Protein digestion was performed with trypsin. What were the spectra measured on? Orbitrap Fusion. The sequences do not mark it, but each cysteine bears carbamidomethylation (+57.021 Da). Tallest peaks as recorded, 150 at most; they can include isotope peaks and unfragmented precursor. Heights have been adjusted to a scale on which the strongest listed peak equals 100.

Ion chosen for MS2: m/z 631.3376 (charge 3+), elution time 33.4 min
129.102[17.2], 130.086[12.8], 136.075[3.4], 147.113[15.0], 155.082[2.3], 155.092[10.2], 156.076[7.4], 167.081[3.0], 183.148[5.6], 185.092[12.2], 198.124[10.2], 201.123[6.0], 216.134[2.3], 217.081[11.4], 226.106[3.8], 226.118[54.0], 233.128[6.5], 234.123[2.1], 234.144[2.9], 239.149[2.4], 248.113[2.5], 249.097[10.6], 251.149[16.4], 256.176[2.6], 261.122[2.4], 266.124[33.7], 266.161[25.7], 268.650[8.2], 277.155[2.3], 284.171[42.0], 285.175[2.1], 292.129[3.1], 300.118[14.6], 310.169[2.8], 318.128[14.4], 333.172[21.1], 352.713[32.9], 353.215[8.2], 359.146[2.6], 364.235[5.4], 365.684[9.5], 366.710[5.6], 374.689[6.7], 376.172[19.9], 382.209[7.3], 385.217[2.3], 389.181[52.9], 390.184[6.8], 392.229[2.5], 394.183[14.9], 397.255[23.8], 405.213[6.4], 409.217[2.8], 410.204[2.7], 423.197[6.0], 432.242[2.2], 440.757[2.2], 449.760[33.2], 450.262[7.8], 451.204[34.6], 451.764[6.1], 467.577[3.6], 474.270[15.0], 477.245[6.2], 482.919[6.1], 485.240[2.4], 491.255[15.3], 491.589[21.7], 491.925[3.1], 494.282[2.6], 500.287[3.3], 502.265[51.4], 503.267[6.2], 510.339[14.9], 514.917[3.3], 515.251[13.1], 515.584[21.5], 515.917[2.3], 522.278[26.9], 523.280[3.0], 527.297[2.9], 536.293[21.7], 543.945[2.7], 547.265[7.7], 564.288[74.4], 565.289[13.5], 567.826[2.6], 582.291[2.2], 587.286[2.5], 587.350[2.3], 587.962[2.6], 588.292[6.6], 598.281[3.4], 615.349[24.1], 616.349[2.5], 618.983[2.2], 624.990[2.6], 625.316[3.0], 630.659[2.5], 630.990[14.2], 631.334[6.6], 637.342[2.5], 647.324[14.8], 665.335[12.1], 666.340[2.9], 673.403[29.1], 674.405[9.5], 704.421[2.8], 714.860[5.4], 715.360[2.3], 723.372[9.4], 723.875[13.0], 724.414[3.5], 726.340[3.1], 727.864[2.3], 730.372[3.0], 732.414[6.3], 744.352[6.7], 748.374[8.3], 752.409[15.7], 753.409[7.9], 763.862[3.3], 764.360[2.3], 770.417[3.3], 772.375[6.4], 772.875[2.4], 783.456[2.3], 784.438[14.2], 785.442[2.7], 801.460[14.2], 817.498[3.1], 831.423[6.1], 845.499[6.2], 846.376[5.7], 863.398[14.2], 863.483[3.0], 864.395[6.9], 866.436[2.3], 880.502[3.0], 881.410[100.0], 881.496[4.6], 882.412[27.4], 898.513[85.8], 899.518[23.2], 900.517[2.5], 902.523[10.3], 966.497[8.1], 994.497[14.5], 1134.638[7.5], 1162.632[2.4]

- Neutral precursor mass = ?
  1890.991 Da; that is (m/z − 1.00728) times 3.

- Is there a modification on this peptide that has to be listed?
  No, nothing to report.

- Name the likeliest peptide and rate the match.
  1. HQQGITTDIPQYIIHK [0.99]

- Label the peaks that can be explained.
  [(129.102, "y1-H2O"), (130.086, "y1-NH3"), (136.075, "imm. Y"), (147.113, "y1"), (198.124, "internal PQ-CO"), (217.081, "internal TD"), (226.106, "b4(2+)"), (226.118, "internal PQ"), (248.113, "b2-H2O"), (249.097, "b2-NH3"), (251.149, "internal IH"), (266.124, "b2"), (266.161, "y2-H2O"), (277.155, "internal YI"), (284.171, "y2"), (285.175, "y2+i"), (292.129, "internal QY"), (300.118, "internal TTD-H2O"), (318.128, "internal TTD"), (333.172, "b6(2+)"), (364.235, "internal IIH"), (374.689, "b7-H2O(2+)"), (376.172, "b3-H2O"), (389.181, "internal PQY"), (390.184, "internal PQY+i"), (394.183, "b3"), (397.255, "y3"), (405.213, "internal QYI"), (449.760, "y7(2+)"), (450.262, "y7(2+)+i"), (451.204, "b4"), (502.265, "internal IPQY"), (503.267, "internal IPQY+i"), (510.339, "y4"), (527.297, "internal YIIH"), (536.293, "a5"), (547.265, "b5-NH3"), (564.288, "b5"), (565.289, "b5+i"), (615.349, "internal PQYII"), (616.349, "internal PQYII+i"), (631.334, "p(3+)"), (637.342, "a6"), (647.324, "b6-H2O"), (665.335, "b6"), (666.340, "b6+i"), (673.403, "y5"), (674.405, "y5+i"), (748.374, "b13(2+)"), (752.409, "internal PQYIIH"), (753.409, "internal PQYIIH+i"), (784.438, "y6-NH3"), (785.442, "y6-NH3+i"), (801.460, "y6"), (863.398, "b8-H2O"), (864.395, "b8-H2O+i"), (881.410, "b8"), (882.412, "b8+i"), (898.513, "y7"), (899.518, "y7+i"), (900.517, "y7+2i"), (966.497, "a9"), (994.497, "b9")]

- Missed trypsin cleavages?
  Zero missed sites.

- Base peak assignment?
  m/z 881.410 = b8; the first 8 residues (HQQGITTD), charge 1+.